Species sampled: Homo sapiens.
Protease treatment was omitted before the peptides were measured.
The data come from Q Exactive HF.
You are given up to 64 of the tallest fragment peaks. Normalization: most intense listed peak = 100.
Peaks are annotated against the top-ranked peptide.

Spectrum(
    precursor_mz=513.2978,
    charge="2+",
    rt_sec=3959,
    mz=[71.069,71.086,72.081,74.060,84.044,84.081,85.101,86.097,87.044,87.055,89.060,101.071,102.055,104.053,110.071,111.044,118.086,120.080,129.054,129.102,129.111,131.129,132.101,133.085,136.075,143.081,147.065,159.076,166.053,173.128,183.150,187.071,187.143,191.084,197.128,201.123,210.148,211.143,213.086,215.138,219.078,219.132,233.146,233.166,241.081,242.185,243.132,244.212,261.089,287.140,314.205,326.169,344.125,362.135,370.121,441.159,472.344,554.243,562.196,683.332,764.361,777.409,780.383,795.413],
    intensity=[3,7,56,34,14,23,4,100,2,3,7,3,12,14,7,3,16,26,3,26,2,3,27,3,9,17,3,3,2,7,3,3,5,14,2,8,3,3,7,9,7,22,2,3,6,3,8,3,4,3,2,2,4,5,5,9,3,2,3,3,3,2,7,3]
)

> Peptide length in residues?
Peptide length = 9 residues.

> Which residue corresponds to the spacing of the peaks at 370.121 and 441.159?
Spacing 71.038 -> alanine (A), residue mass 71.037.

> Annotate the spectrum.
86.097: imm L/I
72.081: imm V
132.101: y1
84.081: imm K-NH3
84.044: a1
102.055: imm E
441.159: b4
213.086: a2
241.081: b2
370.121: b3
472.344: y4
795.413: b7
101.071: imm Q
777.409: b7-H2O
554.243: b5

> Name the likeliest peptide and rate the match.
[-17.0265]-QEEALKLVL, probability 0.99

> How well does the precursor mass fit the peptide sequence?
The mass error is +0.6 ppm, as the calculated m/z is 513.2975.

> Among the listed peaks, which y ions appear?
y1 and y4.

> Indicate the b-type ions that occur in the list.
b2, b3, b4, b5 and b7.

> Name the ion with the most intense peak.
The identity of the m/z 86.097 peak is imm L/I: the immonium ion of leucine or isoleucine.